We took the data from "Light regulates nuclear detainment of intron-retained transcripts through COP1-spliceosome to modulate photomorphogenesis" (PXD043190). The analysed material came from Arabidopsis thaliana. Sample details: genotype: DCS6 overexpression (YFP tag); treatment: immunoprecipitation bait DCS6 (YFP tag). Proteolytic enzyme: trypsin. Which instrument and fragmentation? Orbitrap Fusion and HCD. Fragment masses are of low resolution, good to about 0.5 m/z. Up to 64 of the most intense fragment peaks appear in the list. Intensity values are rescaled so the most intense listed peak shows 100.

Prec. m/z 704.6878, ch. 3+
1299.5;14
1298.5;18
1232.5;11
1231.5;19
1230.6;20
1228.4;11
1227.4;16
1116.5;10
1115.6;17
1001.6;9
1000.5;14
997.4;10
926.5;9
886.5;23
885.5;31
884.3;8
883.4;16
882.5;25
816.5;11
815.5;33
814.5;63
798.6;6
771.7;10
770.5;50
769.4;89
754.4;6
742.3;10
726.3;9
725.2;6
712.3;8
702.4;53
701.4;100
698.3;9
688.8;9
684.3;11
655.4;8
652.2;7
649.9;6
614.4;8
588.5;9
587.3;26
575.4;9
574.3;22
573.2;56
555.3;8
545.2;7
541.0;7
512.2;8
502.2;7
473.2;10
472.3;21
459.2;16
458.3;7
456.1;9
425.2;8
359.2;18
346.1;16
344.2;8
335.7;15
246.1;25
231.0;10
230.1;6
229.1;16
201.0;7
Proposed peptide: KEEDAPVLDDDALNDLIAR
Probability correct: 99%
Other contenders: none close
Precursor error: +1.6 ppm | Backbone bonds with an ion: 14 of 18 | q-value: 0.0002 | Precursor neutral mass: 2111.042 Da
Explained peaks:
* 246.1 = y2
* 359.2 = y3
* 472.3 = y4
* 587.3 = y5
* 701.4 = y6
* 814.5 = y7
* 885.5 = y8
* 1000.5 = y9
* 1115.6 = y10
* 1230.6 = y11
* 502.2 = b4
* 573.2 = b5
* 335.7 = b6++
* 769.4 = b7
* 882.5 = b8
* 997.4 = b9
* 1227.4 = b11
* 614.4 = b11++
* 1298.5 = b12
* 649.9 = b12++
* 229.1 = y2-NH3
* 684.3 = y6-NH3
* 555.3 = b5-H2O
* 754.4 = b14-H2O++
* 545.2 = a5
* 574.3 = b5 13C
* 588.5 = y5 13C
* 702.4 = y6 13C
* 815.5 = y7 13C
* 883.4 = b8 13C
* 886.5 = y8 13C
* 1001.6 = y9 13C
* 1116.5 = y10 13C
* 1228.4 = b11 13C
* 1231.5 = y11 13C
* 1299.5 = b12 13C